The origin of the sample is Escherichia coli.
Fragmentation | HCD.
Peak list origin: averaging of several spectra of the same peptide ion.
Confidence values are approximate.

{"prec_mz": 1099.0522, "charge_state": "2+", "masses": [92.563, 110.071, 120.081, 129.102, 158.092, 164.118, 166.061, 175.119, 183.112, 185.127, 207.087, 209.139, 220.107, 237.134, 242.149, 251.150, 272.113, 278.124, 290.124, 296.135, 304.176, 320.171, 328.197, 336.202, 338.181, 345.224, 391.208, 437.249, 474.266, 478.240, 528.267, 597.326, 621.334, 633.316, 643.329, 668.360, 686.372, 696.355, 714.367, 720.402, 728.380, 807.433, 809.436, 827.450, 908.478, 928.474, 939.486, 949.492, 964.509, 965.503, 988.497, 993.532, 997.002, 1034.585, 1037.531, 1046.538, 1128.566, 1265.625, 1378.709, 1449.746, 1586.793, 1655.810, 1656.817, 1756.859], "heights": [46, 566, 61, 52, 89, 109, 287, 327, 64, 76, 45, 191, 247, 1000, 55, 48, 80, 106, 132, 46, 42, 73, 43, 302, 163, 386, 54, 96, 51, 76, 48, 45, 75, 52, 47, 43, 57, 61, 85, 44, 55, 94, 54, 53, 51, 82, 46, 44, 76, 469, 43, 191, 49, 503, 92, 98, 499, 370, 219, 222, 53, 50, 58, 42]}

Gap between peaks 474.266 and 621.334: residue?
The peaks are 147.068 apart, matching phenylalanine (F) with residue mass 147.068.

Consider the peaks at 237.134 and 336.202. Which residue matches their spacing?
It works out to 99.068, which fits valine (V) (residue mass 99.068).

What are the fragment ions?
  175.119 y1
  345.224 y3
  474.266 y4
  621.334 y5
  720.402 y6
  807.433 y7
  908.478 y8
  965.503 y9
  1128.566 y10
  1265.625 y11
  633.316 y11++
  1378.709 y12
  1449.746 y13
  1586.793 y14
  237.134 b2
  336.202 b3
  158.092 y1-NH3
  328.197 y3-NH3
  209.139 a2
  185.127 internal AL
  251.150 internal LH
  110.071 immonium H
  120.081 immonium F

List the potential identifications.
VHVMS[Carbamidomethyl]HALHYGTSVFEGIR - 99%

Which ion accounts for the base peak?
The peak at m/z 237.134 belongs to b2, i.e. the first 2 residues (VH), charge 1+.

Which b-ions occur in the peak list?
b2 and b3.

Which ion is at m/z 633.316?
The ion y11++ gives the peak at m/z 633.316; it corresponds to the last 11 residues (HYGTSVFEGIR), charge 2+.

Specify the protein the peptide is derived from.
Branched-chain-amino-acid aminotransferase (ilvE, P0AB80), residues 23 to 41.